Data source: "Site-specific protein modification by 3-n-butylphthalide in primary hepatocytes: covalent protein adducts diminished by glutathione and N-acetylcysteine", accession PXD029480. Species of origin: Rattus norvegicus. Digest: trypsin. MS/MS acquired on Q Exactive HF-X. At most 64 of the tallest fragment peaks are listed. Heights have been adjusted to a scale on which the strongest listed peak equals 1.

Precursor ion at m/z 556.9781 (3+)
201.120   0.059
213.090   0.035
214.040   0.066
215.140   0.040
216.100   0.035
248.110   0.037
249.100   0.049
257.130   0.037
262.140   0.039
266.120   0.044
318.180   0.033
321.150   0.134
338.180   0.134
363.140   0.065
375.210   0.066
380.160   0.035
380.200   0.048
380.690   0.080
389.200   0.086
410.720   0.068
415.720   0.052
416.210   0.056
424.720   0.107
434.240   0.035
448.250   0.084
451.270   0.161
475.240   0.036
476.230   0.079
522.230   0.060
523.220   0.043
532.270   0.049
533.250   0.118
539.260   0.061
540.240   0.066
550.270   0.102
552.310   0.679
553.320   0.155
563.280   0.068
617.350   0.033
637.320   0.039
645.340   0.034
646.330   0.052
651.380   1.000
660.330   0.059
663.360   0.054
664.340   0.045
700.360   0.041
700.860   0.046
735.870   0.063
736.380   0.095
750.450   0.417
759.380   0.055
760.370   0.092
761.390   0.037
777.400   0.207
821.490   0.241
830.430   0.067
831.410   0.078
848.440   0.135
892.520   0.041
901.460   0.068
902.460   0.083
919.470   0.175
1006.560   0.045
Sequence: QHNLGLGGAAVVTLYR
Conf.: 0.99
Mods: none | Elemental formula: C74H121N23O21 | Theoretical neutral mass: 1667.9107 Da | Precursor error: +1.0 ppm | Share of listed intensity explained: 78% | Peptide ends: one end was not made by the enzyme | Residues the ladder does not order: Q1-H2, L4-G5, Y15-R16
Fragment matches:
  338.180 y(2)+
  451.270 y(3)+
  552.310 y(4)+
  651.380 y(5)+
  750.450 y(6)+
  821.490 y(7)+
  892.520 y(8)+
  1006.560 y(10)+
  266.120 b(2)+
  380.160 b(3)+
  550.270 b(5)+
  663.360 b(6)+
  777.400 b(8)+
  389.200 b(8)++
  848.440 b(9)+
  424.720 b(9)++
  919.470 b(10)+
  321.150 y(2)-NH3+
  434.240 y(3)-NH3+
  248.110 b(2)-H2O+
  249.100 b(2)-NH3+
  363.140 b(3)-NH3+
  475.240 b(4)-H2O+
  476.230 b(4)-NH3+
  532.270 b(5)-H2O+
  533.250 b(5)-NH3+
  645.340 b(6)-H2O+
  646.330 b(6)-NH3+
  759.380 b(8)-H2O+
  760.370 b(8)-NH3+
  380.200 b(8)-H2O++
  380.690 b(8)-NH3++
  830.430 b(9)-H2O+
  831.410 b(9)-NH3+
  415.720 b(9)-H2O++
  416.210 b(9)-NH3++
  901.460 b(10)-H2O+
  902.460 b(10)-NH3+
  215.140 int TL